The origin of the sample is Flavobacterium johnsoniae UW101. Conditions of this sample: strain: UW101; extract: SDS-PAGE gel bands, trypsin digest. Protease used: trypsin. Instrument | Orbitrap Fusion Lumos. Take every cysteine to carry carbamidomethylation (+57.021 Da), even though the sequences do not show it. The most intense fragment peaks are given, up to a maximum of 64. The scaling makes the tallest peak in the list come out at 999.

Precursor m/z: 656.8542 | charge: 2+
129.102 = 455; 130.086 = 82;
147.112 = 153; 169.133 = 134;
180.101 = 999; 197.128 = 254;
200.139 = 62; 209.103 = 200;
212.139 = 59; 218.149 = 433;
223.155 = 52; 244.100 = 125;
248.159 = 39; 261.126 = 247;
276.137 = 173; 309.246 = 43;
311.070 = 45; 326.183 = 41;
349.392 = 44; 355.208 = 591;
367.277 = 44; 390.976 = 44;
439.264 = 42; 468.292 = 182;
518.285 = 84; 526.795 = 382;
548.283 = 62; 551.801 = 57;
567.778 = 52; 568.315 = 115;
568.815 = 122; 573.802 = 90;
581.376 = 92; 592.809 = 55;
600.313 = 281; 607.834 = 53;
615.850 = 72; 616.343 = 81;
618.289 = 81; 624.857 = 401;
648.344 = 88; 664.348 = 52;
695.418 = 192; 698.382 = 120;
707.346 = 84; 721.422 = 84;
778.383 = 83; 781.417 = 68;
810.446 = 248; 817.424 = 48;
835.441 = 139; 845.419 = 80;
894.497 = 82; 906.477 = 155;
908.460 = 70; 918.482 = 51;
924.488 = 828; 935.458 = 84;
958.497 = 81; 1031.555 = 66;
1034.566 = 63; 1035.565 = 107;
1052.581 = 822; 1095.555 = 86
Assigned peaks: 147.112 [y1 +K] | 218.149 [y2 +A] | 355.208 [y3 +H] | 468.292 [y4 +L] | 581.376 [y5 +L] | 695.418 [y6 +N] | 810.446 [y7 +D] | 924.488 [y8 +N] | 1052.581 [y9 +K] | 526.795 [y9^2] | 600.313 [y10^2 +M(ox)] | 261.126 [b2 +LM(ox)] | 618.289 [b5 +KND] | 845.419 [b7 +NL] | 958.497 [b8 +L] | 1095.555 [b9 +H] | 548.283 [b9^2] | 129.102 [y1-H2O] | 130.086 [y1-NH3] | 200.139 [y2-H2O] | 906.477 [y8-H2O] | 1034.566 [y9-H2O] | 1035.565 [y9-NH3] | 518.285 [y9-NH3^2] | 568.315 [y10-CH4SO^2] | 197.128 [b2-CH4SO] | 439.264 [b4-CH4SO] | 781.417 [b7-CH4SO] | 894.497 [b8-CH4SO] | 1031.555 [b9-CH4SO] | 817.424 [a7] | 624.857 [parent-CH4SO^2] | 648.344 [parent-NH3^2] | 209.103 [internal-HA] | 276.137 [internal-M(ox)K] | 568.815 [y10-CH4SO^2 M+1]
Call: LM(ox)KNDNLLHAK (confidence 0.99)
Mods: oxidation on M2
Molecular formula: C56H97N17O17S
Monoisotopic mass: 1311.6969 Da
Precursor error: -2.3 ppm
Protein match: Outer membrane protein beta-barrel domain-containing protein (Fjoh_1789, A5FIZ8)
Protein positions: 176-186
Organism: Flavobacterium johnsoniae
Precursor neutral mass: 1311.694 Da